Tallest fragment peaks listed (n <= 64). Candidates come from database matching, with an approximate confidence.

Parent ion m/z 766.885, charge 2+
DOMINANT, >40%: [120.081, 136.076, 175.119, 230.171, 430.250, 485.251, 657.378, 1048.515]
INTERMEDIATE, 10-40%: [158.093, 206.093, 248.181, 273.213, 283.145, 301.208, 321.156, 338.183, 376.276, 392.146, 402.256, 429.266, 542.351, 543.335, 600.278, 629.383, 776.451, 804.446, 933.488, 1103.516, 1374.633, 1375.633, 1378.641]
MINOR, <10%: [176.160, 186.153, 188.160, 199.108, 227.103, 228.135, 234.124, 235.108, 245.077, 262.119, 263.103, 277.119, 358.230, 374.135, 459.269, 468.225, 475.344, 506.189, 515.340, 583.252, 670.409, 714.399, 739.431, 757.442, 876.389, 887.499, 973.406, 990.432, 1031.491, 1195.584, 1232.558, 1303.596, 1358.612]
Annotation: y1 (175.119), y2 (338.183), y3 (485.251), y4 (600.278), y6 (876.389), y7 (990.432), y8 (1103.516), y9 (1232.558), b1 (301.208), b2 (430.250), b3 (543.335), b4 (657.378), b5 (804.446), b6 (933.488), b7 (1048.515), b8 (1195.584), y1-NH3 (158.093), y2-NH3 (321.156), y3-NH3 (468.225), y4-NH3 (583.252), y7-NH3 (973.406), b7-NH3 (1031.491), a1 (273.213), a2 (402.256), a3 (515.340), a4 (629.383), a5 (776.451), LN internal (228.135), NF-CO internal (234.124), DF-CO internal (235.108), ED internal (245.077), NF internal (262.119), DF internal (263.103), FE internal (277.119), FED-H2O internal (374.135), FED internal (392.146), NFED internal (506.189), Imm-F (120.081), Imm-Y (136.076), cleaved tag (230.171)
Peptide candidates:
1. [TMT6plex]-AELNFEDFYR (prob. 99%)
PTMs: a TMT 6/10/11-plex tag on the N-terminus | Chemical formula: C68[13C]4H102N15[15N]O21 | Calculated mass: 1531.7510 Da | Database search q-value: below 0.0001 | Neutral mass: 1531.755 Da

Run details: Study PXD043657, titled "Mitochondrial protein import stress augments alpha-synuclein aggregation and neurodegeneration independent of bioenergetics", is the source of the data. Sample source (organism): Mus musculus. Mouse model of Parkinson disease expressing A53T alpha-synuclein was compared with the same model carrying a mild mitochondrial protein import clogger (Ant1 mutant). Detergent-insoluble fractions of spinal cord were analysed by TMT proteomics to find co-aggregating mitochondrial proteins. Experimental condition: material: spinal cord, Triton X-100 insoluble fraction; extract: 0.5% Triton X-100 insoluble fraction. The digestion used trypsin. Run on Orbitrap Fusion Lumos.